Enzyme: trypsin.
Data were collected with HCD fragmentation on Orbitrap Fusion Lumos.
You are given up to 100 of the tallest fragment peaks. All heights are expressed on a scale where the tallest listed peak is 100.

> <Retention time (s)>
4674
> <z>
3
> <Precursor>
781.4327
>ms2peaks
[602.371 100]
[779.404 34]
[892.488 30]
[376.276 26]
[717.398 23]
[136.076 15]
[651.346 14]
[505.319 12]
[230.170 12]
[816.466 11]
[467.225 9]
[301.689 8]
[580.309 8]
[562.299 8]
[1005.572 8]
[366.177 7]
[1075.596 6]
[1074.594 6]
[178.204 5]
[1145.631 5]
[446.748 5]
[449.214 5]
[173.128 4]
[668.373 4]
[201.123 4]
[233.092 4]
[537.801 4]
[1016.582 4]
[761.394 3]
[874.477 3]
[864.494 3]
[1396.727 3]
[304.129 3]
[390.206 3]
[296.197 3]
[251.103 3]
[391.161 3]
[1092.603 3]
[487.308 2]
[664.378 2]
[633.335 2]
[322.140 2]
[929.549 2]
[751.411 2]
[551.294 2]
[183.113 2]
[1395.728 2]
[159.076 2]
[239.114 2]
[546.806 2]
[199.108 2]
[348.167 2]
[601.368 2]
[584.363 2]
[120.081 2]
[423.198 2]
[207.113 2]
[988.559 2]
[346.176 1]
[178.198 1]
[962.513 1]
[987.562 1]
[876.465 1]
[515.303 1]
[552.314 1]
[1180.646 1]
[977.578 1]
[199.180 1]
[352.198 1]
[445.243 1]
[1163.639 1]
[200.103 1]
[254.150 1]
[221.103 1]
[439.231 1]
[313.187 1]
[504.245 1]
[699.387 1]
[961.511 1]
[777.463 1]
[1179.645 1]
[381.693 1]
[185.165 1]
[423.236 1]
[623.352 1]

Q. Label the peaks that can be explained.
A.
* 136.076 = imm Y
* 159.076 = internal SA
* 200.103 = internal AQ
* 201.123 = a2
* 221.103 = internal HT-H2O
* 230.170 = cleaved tag
* 233.092 = internal YS-H2O
* 239.114 = internal HT
* 251.103 = internal YS
* 301.689 = y3^2
* 304.129 = internal SAY-H2O
* 313.187 = internal LAQ
* 322.140 = internal SAY
* 348.167 = b3-H2O
* 352.198 = internal IHT
* 366.177 = b3
* 376.276 = y1
* 381.693 = b7-NH3^2
* 390.206 = b7^2
* 423.236 = internal HTLA
* 439.231 = a4
* 446.748 = b8^2
* 449.214 = b4-H2O
* 467.225 = b4
* 487.308 = y2-H2O
* 505.319 = y2
* 537.801 = b10-H2O^2
* 546.806 = b10^2
* 552.314 = a5
* 562.299 = b5-H2O
* 580.309 = b5
* 584.363 = y3-H2O
* 602.371 = y3
* 623.352 = a6
* 633.335 = b6-H2O
* 651.346 = b6
* 699.387 = y4-H2O
* 717.398 = y4
* 751.411 = a7
* 761.394 = b7-H2O
* 779.404 = b7
* 816.466 = y5
* 864.494 = a8
* 874.477 = b8-H2O
* 892.488 = b8
* 929.549 = y6
* 977.578 = a9
* 987.562 = b9-H2O
* 988.559 = b9-H2O M+1
* 1005.572 = b9
* 1016.582 = y7
* 1074.594 = b10-H2O
* 1075.596 = b10-H2O M+1
* 1092.603 = b10
* 1145.631 = b11-H2O
* 1163.639 = b11
* 1179.645 = y8
* 1180.646 = y8 M+1
* 1395.728 = b13-H2O

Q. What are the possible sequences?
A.
  DIHTLAQLISAYSLVDPEK[+229.1629]: 99%

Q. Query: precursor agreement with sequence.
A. Calculated m/z 781.4317 implies an error of +1.3 ppm.

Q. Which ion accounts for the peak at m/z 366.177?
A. The ion observed at m/z 366.177 is b3. It represents the first 3 residues (DIH), charge 1+.

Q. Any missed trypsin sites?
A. Zero missed sites.

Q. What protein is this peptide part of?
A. Signal recognition particle subunit SRP72 (Srp72, F8VQC1), residues 480 to 498.